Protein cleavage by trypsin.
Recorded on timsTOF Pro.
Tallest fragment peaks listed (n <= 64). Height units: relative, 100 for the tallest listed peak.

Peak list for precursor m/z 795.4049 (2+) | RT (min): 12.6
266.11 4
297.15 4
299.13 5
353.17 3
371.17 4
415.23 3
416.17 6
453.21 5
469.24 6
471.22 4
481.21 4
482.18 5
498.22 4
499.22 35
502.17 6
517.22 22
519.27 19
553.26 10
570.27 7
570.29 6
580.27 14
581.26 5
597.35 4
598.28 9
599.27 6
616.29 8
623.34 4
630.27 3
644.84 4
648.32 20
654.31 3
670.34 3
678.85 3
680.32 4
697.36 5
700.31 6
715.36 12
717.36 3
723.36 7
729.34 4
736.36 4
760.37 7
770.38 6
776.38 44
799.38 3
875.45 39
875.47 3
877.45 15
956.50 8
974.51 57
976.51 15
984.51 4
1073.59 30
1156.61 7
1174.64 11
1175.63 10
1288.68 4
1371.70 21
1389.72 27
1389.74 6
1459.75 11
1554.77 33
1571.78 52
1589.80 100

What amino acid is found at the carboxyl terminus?
K (lysine).

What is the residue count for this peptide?
Residue count: 14.

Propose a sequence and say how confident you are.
{"EATNTVVVQEDEKK": 0.99}

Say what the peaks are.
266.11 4 none
297.15 4 none
299.13 5 none
353.17 3 none
371.17 4 none
415.23 3 none
416.17 6 none
453.21 5 none
469.24 6 none
471.22 4 none
481.21 4 none
482.18 5 none
498.22 4 none
499.22 35 b5-H2O
502.17 6 internal QEDE
517.22 22 b5
519.27 19 y4
553.26 10 none
570.27 7 none
570.29 6 none
580.27 14 none
581.26 5 none
597.35 4 none
598.28 9 b6-H2O
599.27 6 b6-NH3
616.29 8 b6
623.34 4 none
630.27 3 none
644.84 4 y11^2
648.32 20 y5
654.31 3 none
670.34 3 none
678.85 3 none
680.32 4 none
697.36 5 b7-H2O
700.31 6 none
715.36 12 b7
717.36 3 none
723.36 7 none
729.34 4 none
736.36 4 none
760.37 7 none
770.38 6 none
776.38 44 y6
799.38 3 none
875.45 39 y7
875.47 3 none
877.45 15 none
956.50 8 y8-H2O
974.51 57 y8
976.51 15 none
984.51 4 none
1073.59 30 y9
1156.61 7 y10-H2O
1174.64 11 none
1175.63 10 none
1288.68 4 y11
1371.70 21 y12-H2O
1389.72 27 y12
1389.74 6 none
1459.75 11 none
1554.77 33 none
1571.78 52 none
1589.80 100 precursor

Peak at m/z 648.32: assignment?
m/z 648.32, ion y5, the last 5 residues (EDEKK), charge 1+.

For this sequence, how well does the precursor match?
With a calculated m/z of 795.4045, the error comes to +0.5 ppm.